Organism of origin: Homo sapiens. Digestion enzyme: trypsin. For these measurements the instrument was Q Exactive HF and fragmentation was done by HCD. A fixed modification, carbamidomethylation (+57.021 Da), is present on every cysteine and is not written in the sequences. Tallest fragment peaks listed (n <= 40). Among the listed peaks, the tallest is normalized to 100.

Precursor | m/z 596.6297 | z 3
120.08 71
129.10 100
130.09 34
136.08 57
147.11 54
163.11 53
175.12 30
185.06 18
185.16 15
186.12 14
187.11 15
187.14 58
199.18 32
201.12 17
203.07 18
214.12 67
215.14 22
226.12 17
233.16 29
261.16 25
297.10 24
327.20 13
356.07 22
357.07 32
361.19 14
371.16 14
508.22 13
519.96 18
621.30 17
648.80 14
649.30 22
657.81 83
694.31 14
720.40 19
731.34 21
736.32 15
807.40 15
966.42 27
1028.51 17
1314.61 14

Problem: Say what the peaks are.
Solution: 147.11 is y1, 261.16 is y2, 226.12 is y3 2+, 694.31 is y5, 807.40 is y6, 1314.61 is y11, 657.81 is y11 2+, 731.34 is y12 2+, 214.12 is b3, 327.20 is b4, 129.10 is y1-H2O, 130.09 is y1-NH3, 648.80 is y11-H2O 2+, 186.12 is a3, 371.16 is PGTD internal, 508.22 is PGTDH internal, 621.30 is PGTDHI internal, 120.08 is F immonium, 649.30 is y11-H2O 2+ isotope

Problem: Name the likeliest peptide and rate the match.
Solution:
1. GGVLFPGTDHIDQW(+3.99)NK (85%)

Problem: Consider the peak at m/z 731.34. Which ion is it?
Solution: At m/z 731.34 the ion is y12 2+, which denotes the last 12 residues (FPGTDHIDQWNK), charge 2+.

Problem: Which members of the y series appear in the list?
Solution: y1, y2, y3, y5, y6, y11 and y12.

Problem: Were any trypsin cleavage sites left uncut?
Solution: No missed cleavages.

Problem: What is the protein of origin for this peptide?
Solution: Isoform 3 of Mitogen-activated protein kinase 8 (MAPK8, P45983-3), residues 221 to 236.